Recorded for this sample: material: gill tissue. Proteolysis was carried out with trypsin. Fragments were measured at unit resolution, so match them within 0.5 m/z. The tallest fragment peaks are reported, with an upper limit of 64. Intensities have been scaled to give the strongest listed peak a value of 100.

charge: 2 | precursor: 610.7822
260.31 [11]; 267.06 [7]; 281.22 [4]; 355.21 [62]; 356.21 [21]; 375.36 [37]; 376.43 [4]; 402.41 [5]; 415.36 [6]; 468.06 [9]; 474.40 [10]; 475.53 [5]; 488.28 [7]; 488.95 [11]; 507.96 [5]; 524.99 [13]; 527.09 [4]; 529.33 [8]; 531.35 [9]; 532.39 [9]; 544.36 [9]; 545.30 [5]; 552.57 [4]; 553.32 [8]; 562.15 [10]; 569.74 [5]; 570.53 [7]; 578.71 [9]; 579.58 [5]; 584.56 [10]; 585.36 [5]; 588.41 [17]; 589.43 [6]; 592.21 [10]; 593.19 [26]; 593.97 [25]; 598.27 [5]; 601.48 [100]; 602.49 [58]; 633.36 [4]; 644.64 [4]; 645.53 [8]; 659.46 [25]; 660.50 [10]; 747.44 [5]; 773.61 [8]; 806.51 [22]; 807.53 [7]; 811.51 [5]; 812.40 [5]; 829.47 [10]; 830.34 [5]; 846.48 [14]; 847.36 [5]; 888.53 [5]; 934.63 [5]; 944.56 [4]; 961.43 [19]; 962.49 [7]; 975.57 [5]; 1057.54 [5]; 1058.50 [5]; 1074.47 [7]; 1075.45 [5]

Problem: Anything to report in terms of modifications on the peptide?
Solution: Yes, it is modified: oxidation on M5.

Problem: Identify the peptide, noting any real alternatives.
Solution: DGNQM[Oxidation]ANVDLK
Assignment confidence: 99%

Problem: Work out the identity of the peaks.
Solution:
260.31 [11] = y(2); 267.06 [7] = ?; 281.22 [4] = ?; 355.21 [62] = ?; 356.21 [21] = ?; 375.36 [37] = y(3); 376.43 [4] = y(3) M+1; 402.41 [5] = ?; 415.36 [6] = b(4); 468.06 [9] = y(8)++; 474.40 [10] = y(4); 475.53 [5] = ?; 488.28 [7] = ?; 488.95 [11] = ?; 507.96 [5] = ?; 524.99 [13] = y(9)++; 527.09 [4] = ?; 529.33 [8] = ?; 531.35 [9] = ?; 532.39 [9] = ?; 544.36 [9] = b(5)-H2O or y(10)-H2O++; 545.30 [5] = ?; 552.57 [4] = ?; 553.32 [8] = y(10)++; 562.15 [10] = b(5); 569.74 [5] = ?; 570.53 [7] = ?; 578.71 [9] = ?; 579.58 [5] = ?; 584.56 [10] = ?; 585.36 [5] = ?; 588.41 [17] = y(5); 589.43 [6] = y(5) M+1; 592.21 [10] = ?; 593.19 [26] = ?; 593.97 [25] = ?; 598.27 [5] = ?; 601.48 [100] = p-H2O++; 602.49 [58] = ?; 633.36 [4] = b(6); 644.64 [4] = ?; 645.53 [8] = ?; 659.46 [25] = y(6); 660.50 [10] = y(6) M+1; 747.44 [5] = b(7); 773.61 [8] = ?; 806.51 [22] = y(7); 807.53 [7] = y(7) M+1; 811.51 [5] = ?; 812.40 [5] = ?; 829.47 [10] = b(8)-NH3; 830.34 [5] = b(8)-NH3 M+1; 846.48 [14] = b(8); 847.36 [5] = b(8) M+1; 888.53 [5] = ?; 934.63 [5] = y(8); 944.56 [4] = ?; 961.43 [19] = b(9); 962.49 [7] = b(9) M+1; 975.57 [5] = ?; 1057.54 [5] = b(10)-NH3; 1058.50 [5] = ?; 1074.47 [7] = b(10); 1075.45 [5] = b(10) M+1

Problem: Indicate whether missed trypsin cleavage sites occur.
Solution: No, none.